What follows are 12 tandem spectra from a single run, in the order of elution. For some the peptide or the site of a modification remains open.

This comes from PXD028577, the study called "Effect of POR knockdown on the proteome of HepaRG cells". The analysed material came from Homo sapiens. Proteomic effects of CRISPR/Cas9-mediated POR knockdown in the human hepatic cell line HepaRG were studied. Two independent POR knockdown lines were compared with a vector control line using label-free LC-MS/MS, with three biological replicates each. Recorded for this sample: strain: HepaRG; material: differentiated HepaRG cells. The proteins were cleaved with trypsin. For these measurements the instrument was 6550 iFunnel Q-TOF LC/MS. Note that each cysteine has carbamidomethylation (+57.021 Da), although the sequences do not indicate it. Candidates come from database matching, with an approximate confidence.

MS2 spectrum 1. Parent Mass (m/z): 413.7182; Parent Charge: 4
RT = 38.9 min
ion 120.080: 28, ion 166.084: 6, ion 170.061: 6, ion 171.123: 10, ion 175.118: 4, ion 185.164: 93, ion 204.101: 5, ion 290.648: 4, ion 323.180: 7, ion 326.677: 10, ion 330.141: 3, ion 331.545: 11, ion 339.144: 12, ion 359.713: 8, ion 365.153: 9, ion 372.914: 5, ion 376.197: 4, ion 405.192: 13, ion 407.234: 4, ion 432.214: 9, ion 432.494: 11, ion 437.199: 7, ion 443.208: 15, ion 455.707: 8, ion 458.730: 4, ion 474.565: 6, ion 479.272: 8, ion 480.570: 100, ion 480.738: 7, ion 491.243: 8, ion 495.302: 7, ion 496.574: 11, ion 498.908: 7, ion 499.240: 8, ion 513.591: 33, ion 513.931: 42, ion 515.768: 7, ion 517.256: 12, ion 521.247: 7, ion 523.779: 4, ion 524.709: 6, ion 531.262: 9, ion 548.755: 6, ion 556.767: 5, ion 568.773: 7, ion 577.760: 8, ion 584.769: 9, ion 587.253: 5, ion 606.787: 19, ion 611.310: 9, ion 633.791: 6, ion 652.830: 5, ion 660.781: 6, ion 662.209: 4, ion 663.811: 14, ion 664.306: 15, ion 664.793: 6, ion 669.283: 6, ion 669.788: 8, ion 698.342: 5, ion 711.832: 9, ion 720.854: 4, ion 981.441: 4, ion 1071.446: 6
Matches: not identified

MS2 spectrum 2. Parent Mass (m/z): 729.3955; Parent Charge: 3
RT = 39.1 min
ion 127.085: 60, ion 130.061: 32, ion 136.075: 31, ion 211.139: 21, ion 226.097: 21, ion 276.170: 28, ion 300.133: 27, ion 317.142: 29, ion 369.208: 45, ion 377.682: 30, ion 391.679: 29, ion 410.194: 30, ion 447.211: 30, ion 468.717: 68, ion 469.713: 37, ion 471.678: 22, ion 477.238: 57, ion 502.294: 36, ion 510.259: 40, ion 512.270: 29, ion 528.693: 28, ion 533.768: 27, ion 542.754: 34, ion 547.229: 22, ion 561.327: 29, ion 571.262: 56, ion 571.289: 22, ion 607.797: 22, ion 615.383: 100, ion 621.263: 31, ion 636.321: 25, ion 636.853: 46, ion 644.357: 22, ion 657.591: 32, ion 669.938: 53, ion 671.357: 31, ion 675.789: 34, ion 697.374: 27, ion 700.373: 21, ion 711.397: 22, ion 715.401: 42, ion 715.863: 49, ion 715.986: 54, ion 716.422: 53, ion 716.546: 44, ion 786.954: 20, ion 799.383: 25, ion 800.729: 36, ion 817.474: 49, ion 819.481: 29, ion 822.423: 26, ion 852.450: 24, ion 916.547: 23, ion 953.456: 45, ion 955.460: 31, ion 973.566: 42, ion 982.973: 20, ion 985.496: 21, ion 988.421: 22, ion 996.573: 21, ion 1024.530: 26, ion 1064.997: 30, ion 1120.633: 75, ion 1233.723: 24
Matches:
#1 HGVYNPNK[+43.0058]IFGVTTLDIVR | 0.90
Assignments:
ion	m/z
imm Y	136.075
b7²⁺	391.679
b8-NH3²⁺	468.717
b8²⁺	477.238
y4	502.294
b9²⁺	533.768
b5	571.262
y5	615.383
internal PNK[+43.0058]IFG	700.373
y6	716.422
y7	817.474
y8	916.547
b8	953.456
y9	973.566
y10	1120.633
y11	1233.723

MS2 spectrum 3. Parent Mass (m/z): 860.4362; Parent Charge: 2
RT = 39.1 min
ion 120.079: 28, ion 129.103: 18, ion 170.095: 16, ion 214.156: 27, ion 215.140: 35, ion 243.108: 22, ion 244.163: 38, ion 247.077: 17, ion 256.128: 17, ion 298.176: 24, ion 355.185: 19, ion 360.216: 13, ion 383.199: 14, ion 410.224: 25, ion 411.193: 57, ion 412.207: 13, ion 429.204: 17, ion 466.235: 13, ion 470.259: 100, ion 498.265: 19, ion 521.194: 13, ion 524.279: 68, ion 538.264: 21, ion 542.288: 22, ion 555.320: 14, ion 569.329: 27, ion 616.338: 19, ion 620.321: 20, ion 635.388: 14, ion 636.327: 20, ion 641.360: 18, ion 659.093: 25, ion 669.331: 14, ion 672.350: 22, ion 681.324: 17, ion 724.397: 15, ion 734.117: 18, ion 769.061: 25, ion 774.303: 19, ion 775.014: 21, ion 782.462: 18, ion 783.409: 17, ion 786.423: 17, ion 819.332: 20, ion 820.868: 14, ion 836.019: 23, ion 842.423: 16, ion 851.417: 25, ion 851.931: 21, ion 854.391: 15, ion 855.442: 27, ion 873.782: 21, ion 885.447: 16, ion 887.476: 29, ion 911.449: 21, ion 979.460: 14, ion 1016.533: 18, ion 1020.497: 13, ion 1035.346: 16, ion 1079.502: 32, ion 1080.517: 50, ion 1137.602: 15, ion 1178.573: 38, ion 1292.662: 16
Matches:
#1 [+43.0058]-GINTLVTYDMVPEPK | 0.85
Assignments:
ion	m/z
y1-H2O	129.103
y2	244.163
b4-H2O	411.193
b4	429.204
y4	470.259
b5-H2O	524.279
b5	542.288
y5	569.329
b6	641.360
b7-H2O	724.397
p-H2O²⁺	851.417
p-NH3²⁺	851.931
b9	1020.497
y9	1079.502
y10	1178.573

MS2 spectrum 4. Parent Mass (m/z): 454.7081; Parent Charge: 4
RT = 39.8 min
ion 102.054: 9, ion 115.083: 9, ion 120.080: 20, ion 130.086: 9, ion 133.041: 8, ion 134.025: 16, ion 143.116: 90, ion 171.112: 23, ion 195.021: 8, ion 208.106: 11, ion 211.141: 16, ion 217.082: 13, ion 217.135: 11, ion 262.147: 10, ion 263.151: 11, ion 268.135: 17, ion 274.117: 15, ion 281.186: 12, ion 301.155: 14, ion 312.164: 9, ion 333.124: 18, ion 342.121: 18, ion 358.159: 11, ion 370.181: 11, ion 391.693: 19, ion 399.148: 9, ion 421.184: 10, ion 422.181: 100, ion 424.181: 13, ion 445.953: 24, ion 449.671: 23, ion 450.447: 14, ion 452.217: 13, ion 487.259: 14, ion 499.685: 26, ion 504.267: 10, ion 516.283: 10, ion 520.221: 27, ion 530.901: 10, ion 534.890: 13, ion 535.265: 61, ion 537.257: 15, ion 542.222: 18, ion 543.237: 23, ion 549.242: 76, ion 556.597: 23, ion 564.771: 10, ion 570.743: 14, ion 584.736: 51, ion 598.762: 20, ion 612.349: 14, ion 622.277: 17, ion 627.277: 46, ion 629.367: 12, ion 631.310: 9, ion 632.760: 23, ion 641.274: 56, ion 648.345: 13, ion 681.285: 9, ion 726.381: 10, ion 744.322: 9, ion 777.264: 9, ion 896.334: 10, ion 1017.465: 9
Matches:
#1 GLGTDEDSLIEIICSR plus a calcium ion in place of two protons (+37.947 Da), site not determined | 0.40
Assignments:
ion	m/z
imm E	102.054
imm C(cam)	133.041
a2	143.116
b2	171.112
y2	262.147
y4²⁺	268.135
y3	422.181
p-NH3⁴⁺	450.447
y4	535.265
y10²⁺	622.277
y5-NH3	631.310
y5	648.345
y12²⁺	744.322

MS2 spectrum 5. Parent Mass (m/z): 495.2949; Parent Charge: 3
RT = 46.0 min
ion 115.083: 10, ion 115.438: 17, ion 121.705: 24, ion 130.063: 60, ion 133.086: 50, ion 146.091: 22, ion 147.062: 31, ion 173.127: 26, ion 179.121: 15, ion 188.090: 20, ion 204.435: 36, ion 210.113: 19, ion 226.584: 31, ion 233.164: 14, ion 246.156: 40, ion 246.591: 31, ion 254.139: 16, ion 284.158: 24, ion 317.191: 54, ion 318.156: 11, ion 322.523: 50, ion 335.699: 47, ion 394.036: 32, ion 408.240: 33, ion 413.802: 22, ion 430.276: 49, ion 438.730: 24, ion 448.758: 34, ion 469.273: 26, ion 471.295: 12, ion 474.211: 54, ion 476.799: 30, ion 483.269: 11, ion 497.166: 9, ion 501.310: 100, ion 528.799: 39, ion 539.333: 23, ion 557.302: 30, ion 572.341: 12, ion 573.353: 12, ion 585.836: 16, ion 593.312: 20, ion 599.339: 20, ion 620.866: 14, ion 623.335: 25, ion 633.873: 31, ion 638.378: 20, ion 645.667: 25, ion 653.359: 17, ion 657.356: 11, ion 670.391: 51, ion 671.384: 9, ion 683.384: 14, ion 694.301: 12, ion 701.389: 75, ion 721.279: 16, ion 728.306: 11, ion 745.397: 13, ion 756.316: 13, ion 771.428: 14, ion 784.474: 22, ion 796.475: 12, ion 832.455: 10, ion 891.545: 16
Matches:
#1 [+43.0058]-SLLNKAIEAALAAR | 0.70
#2 SLLNK[+43.0058]AIEAALAAR | 0.15
Assignments (best match):
ion	m/z
y2	246.156
y3	317.191
b6²⁺	335.699
y4	430.276
b9-H2O²⁺	483.269
y5	501.310
y6	572.341
b5	599.339
y12²⁺	620.866
b6-NH3	653.359
b6	670.391
y7-H2O	683.384
y7	701.389
y8-H2O	796.475

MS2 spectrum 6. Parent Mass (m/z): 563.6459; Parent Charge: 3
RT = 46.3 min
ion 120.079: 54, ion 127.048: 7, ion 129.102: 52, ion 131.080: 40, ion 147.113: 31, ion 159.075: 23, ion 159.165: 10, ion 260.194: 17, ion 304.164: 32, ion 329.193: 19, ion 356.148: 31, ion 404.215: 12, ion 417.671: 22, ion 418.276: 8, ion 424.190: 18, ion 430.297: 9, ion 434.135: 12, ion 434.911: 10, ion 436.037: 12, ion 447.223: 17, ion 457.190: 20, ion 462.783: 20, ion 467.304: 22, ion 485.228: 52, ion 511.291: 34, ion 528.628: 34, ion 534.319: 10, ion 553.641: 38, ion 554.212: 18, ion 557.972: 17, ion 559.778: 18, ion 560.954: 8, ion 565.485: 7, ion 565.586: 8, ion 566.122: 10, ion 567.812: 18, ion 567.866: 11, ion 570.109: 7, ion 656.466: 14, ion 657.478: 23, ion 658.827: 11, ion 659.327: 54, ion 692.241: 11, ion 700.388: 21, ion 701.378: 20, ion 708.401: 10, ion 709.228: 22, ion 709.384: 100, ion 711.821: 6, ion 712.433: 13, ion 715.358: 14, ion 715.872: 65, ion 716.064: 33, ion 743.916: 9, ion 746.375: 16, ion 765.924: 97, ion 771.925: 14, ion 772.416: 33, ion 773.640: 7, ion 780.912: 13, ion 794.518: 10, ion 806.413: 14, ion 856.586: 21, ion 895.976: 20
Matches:
#1 SALSGHLETVILGLLK, carrying a calcium ion in place of two protons (+37.947 Da) at an undetermined site | 0.90
Assignments:
ion	m/z
y1-H2O	129.102
a2	131.080
y1	147.113
b2	159.075
y2	260.194
y4	430.297
p-NH3³⁺	557.972
y6	656.466
b13²⁺	658.827
y13-H2O²⁺	700.388
y13²⁺	709.384
b14²⁺	715.358
y14²⁺	765.924
b15²⁺	771.925
y8	856.586

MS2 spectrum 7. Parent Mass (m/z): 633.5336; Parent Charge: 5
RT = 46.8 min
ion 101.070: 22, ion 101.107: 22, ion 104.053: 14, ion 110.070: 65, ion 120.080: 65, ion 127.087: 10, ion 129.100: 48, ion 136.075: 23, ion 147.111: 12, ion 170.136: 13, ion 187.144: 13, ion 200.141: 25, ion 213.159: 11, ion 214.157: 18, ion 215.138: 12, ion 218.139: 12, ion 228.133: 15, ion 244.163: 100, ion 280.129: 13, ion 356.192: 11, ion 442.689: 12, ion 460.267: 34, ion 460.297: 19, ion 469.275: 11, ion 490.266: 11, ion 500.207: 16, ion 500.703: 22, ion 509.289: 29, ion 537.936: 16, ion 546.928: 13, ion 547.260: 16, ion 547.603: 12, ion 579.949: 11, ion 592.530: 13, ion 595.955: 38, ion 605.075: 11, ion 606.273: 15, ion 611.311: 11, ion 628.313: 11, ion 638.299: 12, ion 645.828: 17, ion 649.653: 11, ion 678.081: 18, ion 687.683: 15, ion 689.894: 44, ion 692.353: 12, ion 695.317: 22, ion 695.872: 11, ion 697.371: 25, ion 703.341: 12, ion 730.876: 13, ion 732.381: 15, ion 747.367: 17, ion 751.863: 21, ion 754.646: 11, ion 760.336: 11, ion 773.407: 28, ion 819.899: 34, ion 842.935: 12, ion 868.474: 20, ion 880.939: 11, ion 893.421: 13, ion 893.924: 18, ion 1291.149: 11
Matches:
#1 NLQLDYVDLYLIHFPVSVKPGEEVIPK and a potassium ion in place of a proton (+37.956 Da), position not fixed by the fragments | 0.40
Assignments:
ion	m/z
imm Q	101.070
imm K	101.107
imm H	110.070
imm F	120.080
y1-H2O	129.100
imm Y	136.075
y1	147.111
a2	200.141
internal VI	213.159
b2	228.133
y2	244.163
b3	356.192
y13³⁺	460.267
b4	469.275
y14³⁺	509.289
y13²⁺	689.894
y6-NH3	697.371
b6	747.367
y20³⁺	773.407
b13²⁺	819.899
y8	868.474
b14²⁺	893.421
b14²⁺ M+1	893.924

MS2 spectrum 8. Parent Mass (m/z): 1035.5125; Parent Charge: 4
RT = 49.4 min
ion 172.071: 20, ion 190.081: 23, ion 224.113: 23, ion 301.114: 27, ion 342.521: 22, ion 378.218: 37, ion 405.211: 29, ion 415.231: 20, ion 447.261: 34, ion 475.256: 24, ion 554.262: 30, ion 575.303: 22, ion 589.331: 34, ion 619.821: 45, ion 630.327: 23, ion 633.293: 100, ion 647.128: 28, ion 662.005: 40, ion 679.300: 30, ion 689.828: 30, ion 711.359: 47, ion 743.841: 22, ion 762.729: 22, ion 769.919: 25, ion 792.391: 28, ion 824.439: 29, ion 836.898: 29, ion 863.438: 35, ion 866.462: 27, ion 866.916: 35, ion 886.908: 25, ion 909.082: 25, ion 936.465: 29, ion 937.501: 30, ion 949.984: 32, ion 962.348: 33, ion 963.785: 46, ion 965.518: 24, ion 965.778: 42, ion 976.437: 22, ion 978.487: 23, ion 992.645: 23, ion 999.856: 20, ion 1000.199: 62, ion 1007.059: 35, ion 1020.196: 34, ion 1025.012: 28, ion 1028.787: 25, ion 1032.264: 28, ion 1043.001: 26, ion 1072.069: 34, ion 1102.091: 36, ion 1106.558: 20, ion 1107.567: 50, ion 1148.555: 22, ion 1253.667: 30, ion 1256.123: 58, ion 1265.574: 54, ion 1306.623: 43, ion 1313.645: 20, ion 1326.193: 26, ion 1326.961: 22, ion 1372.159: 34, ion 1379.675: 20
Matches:
#1 SYPGSQLDILIDQGKDDQFLLDGQLLPDNFIAACTEK picked at isotope +1 | 0.50
Assignments:
ion	m/z
y11²⁺	633.293
y6	679.300
y12²⁺	689.828
y7	792.391
b18-H2O²⁺	978.487
y11	1265.574
b25-NH3²⁺	1372.159

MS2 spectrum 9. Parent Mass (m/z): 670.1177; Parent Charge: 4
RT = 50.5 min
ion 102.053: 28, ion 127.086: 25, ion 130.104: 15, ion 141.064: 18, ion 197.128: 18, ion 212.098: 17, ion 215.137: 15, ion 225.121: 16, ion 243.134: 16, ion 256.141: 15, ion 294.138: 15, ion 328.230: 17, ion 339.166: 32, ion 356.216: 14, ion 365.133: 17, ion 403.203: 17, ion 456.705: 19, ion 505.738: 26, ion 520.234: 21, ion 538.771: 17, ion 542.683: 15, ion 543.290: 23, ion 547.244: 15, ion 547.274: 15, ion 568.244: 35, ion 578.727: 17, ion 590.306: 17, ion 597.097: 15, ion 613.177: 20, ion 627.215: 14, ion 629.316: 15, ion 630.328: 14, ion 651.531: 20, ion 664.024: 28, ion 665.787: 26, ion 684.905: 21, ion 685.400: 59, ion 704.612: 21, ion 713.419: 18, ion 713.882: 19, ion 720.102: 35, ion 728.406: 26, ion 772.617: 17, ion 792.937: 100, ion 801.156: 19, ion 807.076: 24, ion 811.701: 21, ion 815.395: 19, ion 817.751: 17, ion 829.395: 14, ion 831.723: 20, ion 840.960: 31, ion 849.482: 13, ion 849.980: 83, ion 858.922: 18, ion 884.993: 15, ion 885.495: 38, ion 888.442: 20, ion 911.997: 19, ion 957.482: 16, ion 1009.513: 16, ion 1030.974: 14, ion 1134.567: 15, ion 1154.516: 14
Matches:
#1 ELNYFAK[+43.0058]ALESPERPFLAILGGAK | 0.35
Assignments:
ion	m/z
a2	215.137
b2-H2O	225.121
b2	243.134
b3-H2O	339.166
b4	520.234
b9-NH3²⁺	538.771
y13²⁺	684.905
y14²⁺	728.406
y15²⁺	792.937
y16-NH3²⁺	840.960
y16²⁺	849.482
y17²⁺	884.993

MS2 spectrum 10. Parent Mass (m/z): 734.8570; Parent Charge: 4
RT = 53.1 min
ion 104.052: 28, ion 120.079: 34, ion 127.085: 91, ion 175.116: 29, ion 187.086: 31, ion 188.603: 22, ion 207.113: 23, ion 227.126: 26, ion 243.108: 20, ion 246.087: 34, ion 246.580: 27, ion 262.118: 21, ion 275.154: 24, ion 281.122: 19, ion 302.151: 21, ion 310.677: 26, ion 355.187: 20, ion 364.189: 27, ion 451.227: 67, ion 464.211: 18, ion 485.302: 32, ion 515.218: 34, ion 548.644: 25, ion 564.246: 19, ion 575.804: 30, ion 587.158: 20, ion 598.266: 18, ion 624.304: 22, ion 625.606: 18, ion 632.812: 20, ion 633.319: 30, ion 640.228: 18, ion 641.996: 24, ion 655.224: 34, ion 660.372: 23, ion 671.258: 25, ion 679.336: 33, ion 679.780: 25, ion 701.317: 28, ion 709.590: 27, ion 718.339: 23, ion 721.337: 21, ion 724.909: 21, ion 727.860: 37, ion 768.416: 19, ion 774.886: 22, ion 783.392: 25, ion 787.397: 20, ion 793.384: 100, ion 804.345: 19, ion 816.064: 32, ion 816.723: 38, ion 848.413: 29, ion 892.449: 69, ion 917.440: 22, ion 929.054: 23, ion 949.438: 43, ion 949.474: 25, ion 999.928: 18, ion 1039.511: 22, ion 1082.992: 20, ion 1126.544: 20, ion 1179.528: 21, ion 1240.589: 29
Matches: no reliable match

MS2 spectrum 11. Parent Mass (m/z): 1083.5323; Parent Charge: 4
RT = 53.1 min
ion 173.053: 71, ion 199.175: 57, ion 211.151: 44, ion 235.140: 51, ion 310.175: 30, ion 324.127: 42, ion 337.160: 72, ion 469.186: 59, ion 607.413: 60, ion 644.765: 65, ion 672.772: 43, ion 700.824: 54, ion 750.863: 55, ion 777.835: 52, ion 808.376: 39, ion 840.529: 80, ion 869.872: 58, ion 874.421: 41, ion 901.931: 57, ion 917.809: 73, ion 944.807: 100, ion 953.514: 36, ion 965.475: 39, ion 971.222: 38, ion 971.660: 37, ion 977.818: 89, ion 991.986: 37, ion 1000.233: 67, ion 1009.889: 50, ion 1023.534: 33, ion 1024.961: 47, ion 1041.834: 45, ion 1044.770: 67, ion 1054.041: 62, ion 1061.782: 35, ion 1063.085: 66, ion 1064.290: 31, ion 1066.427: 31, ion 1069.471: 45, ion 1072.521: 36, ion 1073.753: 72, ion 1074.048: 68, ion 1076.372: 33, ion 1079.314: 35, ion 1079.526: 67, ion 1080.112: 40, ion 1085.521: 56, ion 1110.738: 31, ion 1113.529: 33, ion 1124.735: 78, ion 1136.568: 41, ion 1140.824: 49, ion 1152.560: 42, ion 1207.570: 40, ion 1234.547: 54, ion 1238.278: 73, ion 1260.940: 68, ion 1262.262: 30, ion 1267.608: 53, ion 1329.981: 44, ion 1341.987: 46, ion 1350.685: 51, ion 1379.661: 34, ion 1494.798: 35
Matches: not identified

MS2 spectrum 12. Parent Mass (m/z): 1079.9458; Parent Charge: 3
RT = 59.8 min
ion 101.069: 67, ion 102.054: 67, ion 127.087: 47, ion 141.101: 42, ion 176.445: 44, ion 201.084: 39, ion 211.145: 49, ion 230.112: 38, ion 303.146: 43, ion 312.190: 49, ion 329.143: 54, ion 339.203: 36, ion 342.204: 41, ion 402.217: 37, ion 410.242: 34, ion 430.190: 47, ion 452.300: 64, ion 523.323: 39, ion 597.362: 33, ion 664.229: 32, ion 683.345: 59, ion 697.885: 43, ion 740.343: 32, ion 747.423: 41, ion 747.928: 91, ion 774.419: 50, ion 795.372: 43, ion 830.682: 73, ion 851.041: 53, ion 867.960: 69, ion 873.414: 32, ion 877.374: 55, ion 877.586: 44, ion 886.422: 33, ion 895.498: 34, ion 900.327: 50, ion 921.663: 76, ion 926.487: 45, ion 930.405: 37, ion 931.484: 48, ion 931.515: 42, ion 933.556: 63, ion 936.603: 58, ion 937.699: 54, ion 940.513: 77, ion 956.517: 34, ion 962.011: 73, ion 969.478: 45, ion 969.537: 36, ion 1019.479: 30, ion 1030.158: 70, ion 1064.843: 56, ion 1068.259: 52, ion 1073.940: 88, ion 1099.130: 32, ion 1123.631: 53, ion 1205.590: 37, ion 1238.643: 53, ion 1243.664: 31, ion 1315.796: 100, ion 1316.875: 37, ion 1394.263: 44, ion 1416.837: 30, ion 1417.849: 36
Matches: unidentified